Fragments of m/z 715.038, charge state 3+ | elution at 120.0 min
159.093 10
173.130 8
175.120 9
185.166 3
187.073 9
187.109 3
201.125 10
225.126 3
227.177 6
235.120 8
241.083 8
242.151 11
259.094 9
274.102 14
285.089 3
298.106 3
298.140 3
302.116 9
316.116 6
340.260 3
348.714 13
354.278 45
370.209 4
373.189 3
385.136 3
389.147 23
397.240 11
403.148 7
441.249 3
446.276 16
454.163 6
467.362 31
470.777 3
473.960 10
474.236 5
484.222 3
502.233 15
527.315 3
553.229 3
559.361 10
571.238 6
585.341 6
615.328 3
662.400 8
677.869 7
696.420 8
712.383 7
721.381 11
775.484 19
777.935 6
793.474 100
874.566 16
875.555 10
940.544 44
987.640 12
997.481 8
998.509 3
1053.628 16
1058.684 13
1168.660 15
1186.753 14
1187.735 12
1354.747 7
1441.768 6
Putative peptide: SGEESVLSWDIFPHLSLAR 99%
Modified residues: none | Elemental formula: C97H147N25O30 | Intensity explained: 62% | Bond coverage: 13 of 18 | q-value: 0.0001 | Order not fixed by the main ion series: S1-E3, S5-V6, S16-A18
Peak assignments: immonium W (159.093), internal LS-CO (173.130), y1 (175.120), internal GE (187.073), internal SV (187.109), internal LS (201.125), internal PH (235.120), internal EE-H2O (241.083), internal EE (259.094), b3 (274.102), internal GEE-H2O (298.106), internal WD (302.116), internal GEE (316.116), y6^2+ (348.714), b4-H2O (385.136), internal SWD (389.147), y7^2+ (397.240), b4 (403.148), y4 (446.276), y8^2+ (470.777), internal LSWD (502.233), y9^2+ (527.315), y5 (559.361), b6-H2O (571.238), y11^2+ (677.869), y6 (696.420), y12-H2O^2+ (712.383), y12^2+ (721.381), y13^2+ (777.935), y7 (793.474), y8 (940.544), y9 (1053.628), y10 (1168.660), y11 (1354.747), y12 (1441.768)

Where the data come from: Organisms in this study: Ixodes scapularis and Oryctolagus cuniculus. Laser-captured cement from skin cryosections extracted in urea buffer, reduced (TCEP), alkylated (iodoacetamide), trypsin-digested in solution; nanoflow reversed-phase C18 LC-MS/MS on Easy NanoLC II with Q Exactive, searched against tick and rabbit proteins. Sample details: extract: urea protein extract, trypsin digest. Enzyme: trypsin. What were the spectra measured on? Q Exactive HF.